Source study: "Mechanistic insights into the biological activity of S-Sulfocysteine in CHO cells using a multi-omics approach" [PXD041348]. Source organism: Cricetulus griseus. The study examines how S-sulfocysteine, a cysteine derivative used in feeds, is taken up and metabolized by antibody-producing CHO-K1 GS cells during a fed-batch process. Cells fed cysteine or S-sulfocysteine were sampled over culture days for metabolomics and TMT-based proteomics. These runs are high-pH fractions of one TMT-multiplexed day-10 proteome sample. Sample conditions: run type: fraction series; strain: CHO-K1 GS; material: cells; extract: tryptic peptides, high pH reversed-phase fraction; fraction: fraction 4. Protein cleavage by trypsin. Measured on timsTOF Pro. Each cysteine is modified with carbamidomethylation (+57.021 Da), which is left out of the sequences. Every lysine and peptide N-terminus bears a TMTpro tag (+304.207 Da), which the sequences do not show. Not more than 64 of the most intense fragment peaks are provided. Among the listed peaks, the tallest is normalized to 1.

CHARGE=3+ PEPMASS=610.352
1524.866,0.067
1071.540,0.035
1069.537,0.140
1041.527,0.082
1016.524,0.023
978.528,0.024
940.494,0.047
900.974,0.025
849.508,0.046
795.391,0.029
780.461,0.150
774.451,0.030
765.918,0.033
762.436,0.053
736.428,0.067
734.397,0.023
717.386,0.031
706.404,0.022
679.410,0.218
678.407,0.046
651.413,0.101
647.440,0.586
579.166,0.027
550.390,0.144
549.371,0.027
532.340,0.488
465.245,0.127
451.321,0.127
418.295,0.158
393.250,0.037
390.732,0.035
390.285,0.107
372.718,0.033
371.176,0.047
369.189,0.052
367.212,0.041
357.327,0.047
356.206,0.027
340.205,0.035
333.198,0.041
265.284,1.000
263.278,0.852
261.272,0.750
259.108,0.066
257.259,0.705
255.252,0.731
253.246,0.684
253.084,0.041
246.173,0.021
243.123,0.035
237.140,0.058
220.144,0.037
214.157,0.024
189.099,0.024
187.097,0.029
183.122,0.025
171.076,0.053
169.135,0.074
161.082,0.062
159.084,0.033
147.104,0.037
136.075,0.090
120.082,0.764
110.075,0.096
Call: LNFTCEIPVK
Probability correct: 99%
PTMs: only the fixed ones; Formula: C71[13C]14H139N15[15N]4O22S; Share of listed intensity explained: 30%; Observed mass: 1828.034 Da; Order not shown by the fragments: none
Explained peaks: Imm-F = 120.082 | y(3)+ = 647.440 | b(2)+ = 532.340 | b(3)+ = 679.410 | b(1)+ = 418.295 | b(4)+ = 780.461 | y(2)+ = 550.390 | b(6)+ = 1069.537 | y(1)+ = 451.321 | a(3)+ = 651.413 | b(4)-H2O+ = 762.436 | b(5)+ = 940.494